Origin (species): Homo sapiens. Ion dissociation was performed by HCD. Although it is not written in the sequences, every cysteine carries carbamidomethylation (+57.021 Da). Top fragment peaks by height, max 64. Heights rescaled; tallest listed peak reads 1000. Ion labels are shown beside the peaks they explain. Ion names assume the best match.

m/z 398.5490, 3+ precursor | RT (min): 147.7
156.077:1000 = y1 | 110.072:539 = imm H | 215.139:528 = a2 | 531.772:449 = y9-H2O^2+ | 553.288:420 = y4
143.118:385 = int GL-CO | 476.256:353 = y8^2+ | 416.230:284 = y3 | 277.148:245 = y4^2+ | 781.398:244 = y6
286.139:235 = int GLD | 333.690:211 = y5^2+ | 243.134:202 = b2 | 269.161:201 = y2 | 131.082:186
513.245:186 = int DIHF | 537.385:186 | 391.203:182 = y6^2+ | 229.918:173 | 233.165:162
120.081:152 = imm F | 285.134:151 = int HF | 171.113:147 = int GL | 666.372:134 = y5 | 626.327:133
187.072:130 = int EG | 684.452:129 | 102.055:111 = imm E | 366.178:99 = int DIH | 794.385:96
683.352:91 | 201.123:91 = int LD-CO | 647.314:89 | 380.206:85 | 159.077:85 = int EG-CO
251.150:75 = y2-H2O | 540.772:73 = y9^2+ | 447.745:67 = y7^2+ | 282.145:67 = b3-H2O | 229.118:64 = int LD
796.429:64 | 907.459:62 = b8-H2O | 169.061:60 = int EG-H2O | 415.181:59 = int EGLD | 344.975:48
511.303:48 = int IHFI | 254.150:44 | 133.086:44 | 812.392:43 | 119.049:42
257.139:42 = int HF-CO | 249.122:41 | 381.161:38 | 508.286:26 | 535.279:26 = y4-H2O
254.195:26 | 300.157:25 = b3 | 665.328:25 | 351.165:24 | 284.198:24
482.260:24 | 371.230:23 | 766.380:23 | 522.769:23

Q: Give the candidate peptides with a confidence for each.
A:
#1 IEGLDIHFIH [99%]

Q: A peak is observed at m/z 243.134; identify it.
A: m/z 243.134 is labelled b2, which refers to the first 2 residues (IE), charge 1+.

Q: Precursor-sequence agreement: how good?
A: +0.9 ppm, based on a calculated m/z of 398.5486.

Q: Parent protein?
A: Epoxide hydrolase 1 (EPHX1, P07099), residues 120 to 129.